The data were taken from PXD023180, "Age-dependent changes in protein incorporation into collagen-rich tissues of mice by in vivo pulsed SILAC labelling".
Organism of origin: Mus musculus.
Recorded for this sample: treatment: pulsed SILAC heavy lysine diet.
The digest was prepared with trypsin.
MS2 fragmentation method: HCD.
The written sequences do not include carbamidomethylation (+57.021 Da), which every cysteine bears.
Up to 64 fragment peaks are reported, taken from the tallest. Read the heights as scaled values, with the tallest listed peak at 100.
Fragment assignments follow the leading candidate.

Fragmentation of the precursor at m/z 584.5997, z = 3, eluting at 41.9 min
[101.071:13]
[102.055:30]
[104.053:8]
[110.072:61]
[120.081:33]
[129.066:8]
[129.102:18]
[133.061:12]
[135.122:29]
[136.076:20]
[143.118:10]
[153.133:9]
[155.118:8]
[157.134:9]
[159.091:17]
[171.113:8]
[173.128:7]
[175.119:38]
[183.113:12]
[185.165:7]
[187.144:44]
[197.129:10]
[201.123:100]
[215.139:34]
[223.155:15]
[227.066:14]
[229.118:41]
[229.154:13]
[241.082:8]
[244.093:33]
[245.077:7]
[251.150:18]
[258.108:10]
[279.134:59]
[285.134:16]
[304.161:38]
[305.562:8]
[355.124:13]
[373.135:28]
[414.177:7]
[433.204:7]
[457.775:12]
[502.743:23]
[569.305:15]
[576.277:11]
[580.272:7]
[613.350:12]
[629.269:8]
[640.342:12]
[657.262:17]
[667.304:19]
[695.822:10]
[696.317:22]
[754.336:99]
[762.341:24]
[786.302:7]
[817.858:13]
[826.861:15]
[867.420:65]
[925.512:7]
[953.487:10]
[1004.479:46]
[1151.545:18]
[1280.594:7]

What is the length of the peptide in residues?
14 residues.

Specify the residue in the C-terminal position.
Arginine, symbol R.

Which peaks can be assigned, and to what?
101.07 = Imm-Q; 102.06 = Imm-E; 110.07 = Imm-H; 120.08 = Imm-F; 175.12 = y(1); 201.12 = a(2); 223.16 = int(HI-CO); 227.07 = int(ED-H2O); 229.12 = b(2); 244.09 = int(DQ); 245.08 = int(ED); 251.15 = int(HI); 258.11 = int(QE); 285.13 = int(FH); 304.16 = y(2); 355.12 = int(EDQ-H2O); 373.14 = int(EDQ); 414.18 = int(EFH); 433.20 = y(3); 502.74 = y(8)^2; 576.28 = y(9)^2; 580.27 = y(4); 667.30 = y(5); 695.82 = y(11)-H2O^2; 696.32 = y(11)-NH3^2; 754.34 = y(6); 762.34 = y(12)^2; 817.86 = y(13)-H2O^2; 826.86 = y(13)^2; 867.42 = y(7); 1004.48 = y(8); 1151.55 = y(9); 1280.59 = y(10)

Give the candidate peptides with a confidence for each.
VEDQEFHISSFEER (prob. 0.99)

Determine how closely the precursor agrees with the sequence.
Expected m/z 584.6006; deviation -1.5 ppm.